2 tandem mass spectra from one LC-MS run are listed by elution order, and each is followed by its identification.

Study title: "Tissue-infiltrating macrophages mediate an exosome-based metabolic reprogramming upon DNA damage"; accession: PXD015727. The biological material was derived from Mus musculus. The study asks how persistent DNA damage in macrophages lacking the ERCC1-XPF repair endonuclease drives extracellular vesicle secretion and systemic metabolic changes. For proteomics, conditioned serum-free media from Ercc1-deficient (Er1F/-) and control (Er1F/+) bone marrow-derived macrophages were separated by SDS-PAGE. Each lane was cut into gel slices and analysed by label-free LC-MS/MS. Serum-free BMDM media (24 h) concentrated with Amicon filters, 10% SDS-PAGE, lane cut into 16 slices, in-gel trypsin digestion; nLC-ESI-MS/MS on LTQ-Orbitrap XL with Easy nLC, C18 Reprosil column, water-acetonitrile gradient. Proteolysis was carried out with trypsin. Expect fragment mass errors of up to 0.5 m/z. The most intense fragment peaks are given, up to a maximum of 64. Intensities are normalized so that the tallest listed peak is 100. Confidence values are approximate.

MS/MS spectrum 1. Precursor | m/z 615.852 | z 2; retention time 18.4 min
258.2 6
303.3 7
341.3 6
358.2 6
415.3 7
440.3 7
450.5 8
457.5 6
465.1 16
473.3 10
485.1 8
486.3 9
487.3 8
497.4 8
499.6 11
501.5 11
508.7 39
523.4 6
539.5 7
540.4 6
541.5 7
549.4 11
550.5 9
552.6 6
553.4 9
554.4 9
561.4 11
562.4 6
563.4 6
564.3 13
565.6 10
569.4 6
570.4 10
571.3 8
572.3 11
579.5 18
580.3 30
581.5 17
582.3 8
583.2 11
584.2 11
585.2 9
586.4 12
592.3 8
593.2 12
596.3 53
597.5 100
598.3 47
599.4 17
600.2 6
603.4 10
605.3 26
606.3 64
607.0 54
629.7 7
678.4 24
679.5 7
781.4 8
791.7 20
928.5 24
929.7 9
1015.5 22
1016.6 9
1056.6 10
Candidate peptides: {"SKSHIEVFKR": "99%"}
Fragment matches:
* 450.5 = y3 +FKR
* 549.4 = y4 +V
* 678.4 = y5 +E
* 1015.5 = y8 +SHI
* 508.7 = y8++
* 572.3 = y9++ +K
* 440.3 = b4
* 553.4 = b5 +I
* 781.4 = b7 +EV
* 1056.6 = b9 +FK
* 928.5 = y7 or b8
* 679.5 = y5 13C
* 1016.6 = y8 13C

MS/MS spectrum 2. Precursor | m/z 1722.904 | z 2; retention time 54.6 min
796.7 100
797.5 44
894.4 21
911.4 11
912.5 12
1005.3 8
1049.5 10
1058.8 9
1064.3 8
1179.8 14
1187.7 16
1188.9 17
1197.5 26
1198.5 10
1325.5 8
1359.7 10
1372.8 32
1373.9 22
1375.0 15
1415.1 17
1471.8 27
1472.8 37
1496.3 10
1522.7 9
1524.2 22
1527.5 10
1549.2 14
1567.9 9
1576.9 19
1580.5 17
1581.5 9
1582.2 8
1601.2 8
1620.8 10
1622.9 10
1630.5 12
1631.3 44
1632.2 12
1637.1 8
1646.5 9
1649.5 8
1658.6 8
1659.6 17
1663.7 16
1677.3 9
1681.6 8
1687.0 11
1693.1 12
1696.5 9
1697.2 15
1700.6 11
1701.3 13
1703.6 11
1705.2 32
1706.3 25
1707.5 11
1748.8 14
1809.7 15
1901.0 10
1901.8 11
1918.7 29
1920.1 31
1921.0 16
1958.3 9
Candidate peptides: {"LATLGGSQALGLDSEIGNFEVGKEFDALLINPR": "90%"}
Fragment matches:
* 796.7 = y7
* 911.4 = y8 +D
* 1058.8 = y9 +F
* 1187.7 = y10 +E
* 1372.8 = y12 +GK
* 1471.8 = y13 +V
* 1580.5 = y30++
* 1631.3 = y31++ +T
* 912.5 = b10
* 1197.5 = b13 +GLD
* 1325.5 = b26++
* 1901.0 = y17-H2O
* 894.4 = b10-H2O or y8-NH3
* 1198.5 = b13 13C
* 1373.9 = y12 13C
* 1901.8 = y17-H2O 13C